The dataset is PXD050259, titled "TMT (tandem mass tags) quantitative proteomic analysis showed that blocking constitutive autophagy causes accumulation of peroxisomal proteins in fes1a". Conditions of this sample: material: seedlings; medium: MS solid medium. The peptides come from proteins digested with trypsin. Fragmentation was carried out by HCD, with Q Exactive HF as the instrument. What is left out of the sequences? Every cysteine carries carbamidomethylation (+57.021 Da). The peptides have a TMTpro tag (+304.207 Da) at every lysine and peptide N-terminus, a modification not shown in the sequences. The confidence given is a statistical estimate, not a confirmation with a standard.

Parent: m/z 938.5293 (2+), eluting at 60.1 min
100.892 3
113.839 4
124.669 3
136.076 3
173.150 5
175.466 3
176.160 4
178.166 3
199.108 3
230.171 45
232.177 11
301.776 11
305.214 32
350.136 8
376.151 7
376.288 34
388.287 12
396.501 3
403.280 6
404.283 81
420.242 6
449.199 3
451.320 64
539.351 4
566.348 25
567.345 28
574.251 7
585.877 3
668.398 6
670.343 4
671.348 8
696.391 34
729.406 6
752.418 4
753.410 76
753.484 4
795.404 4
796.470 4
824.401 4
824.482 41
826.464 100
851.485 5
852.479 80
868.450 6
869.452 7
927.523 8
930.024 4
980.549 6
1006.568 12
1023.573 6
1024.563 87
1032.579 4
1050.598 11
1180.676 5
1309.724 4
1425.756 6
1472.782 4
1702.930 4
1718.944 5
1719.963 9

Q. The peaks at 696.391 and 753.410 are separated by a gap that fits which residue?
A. Peak-to-peak difference 57.019; matches glycine (G), residue mass 57.021.

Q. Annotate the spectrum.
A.
- y1 +K, 451.320
- y2 +D, 566.348
- y3 +Y, 729.406
- y4 +P, 826.464
- y6 +PT, 1024.563
- b1 +V, 404.283
- b2 +Y, 567.345
- b3 +E, 696.391
- b4 +G, 753.410
- b5 +V, 852.479
- b7-H2O, 1032.579
- a1, 376.288
- a2, 539.351
- a3, 668.398
- a5, 824.482
- int PT, 199.108
- int YEG, 350.136
- int PYD, 376.151
- int PTPYD, 574.251
- Y immonium, 136.076
- tag ion, 305.214

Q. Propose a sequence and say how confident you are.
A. {"VYEGVPTPYDK": "high"}

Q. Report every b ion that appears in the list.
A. b1, b2, b3, b4 and b5.

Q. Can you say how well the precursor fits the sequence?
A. With a calculated m/z of 938.5210, the error comes to +8.8 ppm.

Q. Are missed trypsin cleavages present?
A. Zero.